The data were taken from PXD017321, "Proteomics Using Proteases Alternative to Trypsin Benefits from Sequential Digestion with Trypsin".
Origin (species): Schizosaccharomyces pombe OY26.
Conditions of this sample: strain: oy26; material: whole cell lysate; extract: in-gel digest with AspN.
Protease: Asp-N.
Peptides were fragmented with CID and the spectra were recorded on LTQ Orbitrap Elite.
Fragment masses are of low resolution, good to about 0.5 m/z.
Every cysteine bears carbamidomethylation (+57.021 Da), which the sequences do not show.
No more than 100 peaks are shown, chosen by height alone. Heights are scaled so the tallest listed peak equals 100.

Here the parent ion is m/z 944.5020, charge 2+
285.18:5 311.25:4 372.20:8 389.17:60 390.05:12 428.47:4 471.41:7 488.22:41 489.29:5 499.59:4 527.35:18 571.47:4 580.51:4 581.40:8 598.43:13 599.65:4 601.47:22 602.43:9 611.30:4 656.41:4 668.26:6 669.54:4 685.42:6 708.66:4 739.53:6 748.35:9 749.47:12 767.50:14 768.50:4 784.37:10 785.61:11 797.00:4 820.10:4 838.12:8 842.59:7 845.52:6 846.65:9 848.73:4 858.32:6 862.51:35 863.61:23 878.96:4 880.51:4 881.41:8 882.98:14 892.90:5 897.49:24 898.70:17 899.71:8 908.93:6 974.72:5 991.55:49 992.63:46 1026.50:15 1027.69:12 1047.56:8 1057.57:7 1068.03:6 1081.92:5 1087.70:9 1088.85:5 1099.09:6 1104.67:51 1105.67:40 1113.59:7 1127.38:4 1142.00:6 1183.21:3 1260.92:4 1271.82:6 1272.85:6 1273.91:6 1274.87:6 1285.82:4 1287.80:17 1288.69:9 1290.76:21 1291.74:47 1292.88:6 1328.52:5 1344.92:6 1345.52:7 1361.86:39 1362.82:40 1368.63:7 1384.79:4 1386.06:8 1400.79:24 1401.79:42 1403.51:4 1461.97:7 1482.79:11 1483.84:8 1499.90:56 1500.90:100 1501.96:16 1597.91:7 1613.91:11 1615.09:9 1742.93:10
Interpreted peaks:
389.17  y3+ +NQK
488.22  y4+ +V
601.47  y5+ +L
748.35  y6+ +F
862.51  y7+ +N
991.55  y8+ +E
1104.67  y9+ +L
1290.76  y10+ +W
1361.86  y11+ +A
527.35  b5+
598.43  b6+ +A
784.37  b7+ +W
897.49  b8+ +L
1026.50  b9+ +E
1287.80  b11+ +NF
1400.79  b12+ +L
1499.90  b13+ +V
1613.91  b14+ +N
372.20  y3-NH3+
471.41  y4-NH3+
845.52  y7-NH3+
1087.70  y9-NH3+
580.51  b6-H2O+
581.40  b6-NH3+
767.50  b7-NH3+
880.51  b8-NH3+
1482.79  b13-NH3+
390.05  y3+ M+1
489.29  y4+ M+1
602.43  y5+ M+1
768.50  b7-NH3+ M+1
863.61  y7+ M+1
1027.69  b9+ M+1
1088.85  y9-NH3+ M+1
1105.67  y9+ M+1
1288.69  b11+ M+1
1362.82  y11+ M+1
1483.84  b13-NH3+ M+1
1615.09  b14+ M+1
Likeliest peptide: DVVNVAWLENFLVNQK
P(correct): 0.99
Runners-up: nothing close
Modifications: none | Formula: C87H134N22O25 | Monoisotopic mass: 1886.9890 Da | Share of listed intensity explained: 56% | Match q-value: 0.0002 | Protein match: Elongation factor 3 (tef3, O94489) | Organism: Schizosaccharomyces pombe | Order not shown by the fragments: D1-V5, Q15-K16